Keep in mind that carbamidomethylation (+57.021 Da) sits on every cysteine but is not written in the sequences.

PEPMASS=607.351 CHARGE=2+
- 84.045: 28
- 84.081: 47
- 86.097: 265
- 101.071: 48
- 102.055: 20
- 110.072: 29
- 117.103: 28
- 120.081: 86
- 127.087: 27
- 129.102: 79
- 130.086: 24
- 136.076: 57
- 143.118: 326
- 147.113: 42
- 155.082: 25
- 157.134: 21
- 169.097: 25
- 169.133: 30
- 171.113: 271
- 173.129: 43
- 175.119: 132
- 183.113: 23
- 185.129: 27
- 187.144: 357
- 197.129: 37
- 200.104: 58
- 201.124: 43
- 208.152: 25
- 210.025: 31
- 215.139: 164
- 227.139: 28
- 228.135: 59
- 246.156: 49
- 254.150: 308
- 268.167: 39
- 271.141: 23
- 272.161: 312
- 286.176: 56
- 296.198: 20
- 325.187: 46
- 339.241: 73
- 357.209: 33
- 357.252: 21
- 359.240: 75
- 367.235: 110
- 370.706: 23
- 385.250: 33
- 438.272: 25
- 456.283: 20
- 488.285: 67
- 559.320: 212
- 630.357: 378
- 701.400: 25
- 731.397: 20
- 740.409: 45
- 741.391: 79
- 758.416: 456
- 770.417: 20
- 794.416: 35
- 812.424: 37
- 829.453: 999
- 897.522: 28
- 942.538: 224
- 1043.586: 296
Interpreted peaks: 829.453 y8, 758.416 y7, 630.357 y6, 187.144 internal TI-CO, 143.118 a2, 272.161 b3, 254.150 b3-H2O, 1043.586 y10, 171.113 b2, 86.097 imm. L/I, 942.538 y9, 559.320 y5, 215.139 internal TI, 175.119 y1, 367.235 b4-H2O, 741.391 y7-NH3, 359.240 y3, 488.285 y4, 200.104 internal AQ, 286.176 internal TIA, 246.156 y2, 101.071 imm. Q, 740.409 y7-H2O, 173.129 internal VT-CO, 201.124 internal VT, 268.167 internal TIA-H2O, 812.424 y8-NH3, 197.129 internal TI-H2O, 84.045 imm. E-H2O, 185.129 internal IA, 438.272 b5-H2O, 271.141 internal AQA, 183.113 internal VT-H2O, 370.706 y7-H2O(2+), 157.134 internal IA-CO, 456.283 b5, 102.055 imm. E
Suggested sequence: AVTIAQAAELAR - 0.99
Mods: none | Monoisotopic mass: 1212.6826 Da | Backbone bonds with an ion: 10 of 11 | Neutral mass: 1212.687 Da

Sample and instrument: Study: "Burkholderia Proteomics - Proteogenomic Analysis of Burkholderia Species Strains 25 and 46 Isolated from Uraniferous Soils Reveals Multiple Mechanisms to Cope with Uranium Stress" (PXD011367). The analysed material came from Burkholderia sp. H5.7(2011). Conditions of this sample: strain: SRS-46; genome: SAMN08567954; material: cells; treatment: untreated (no uranium); dose: 0 µM uranium; time: 1 day; medium: 4 M medium with 0.04% yeast extract. The digest was prepared with trypsin. Instrument = Q Exactive.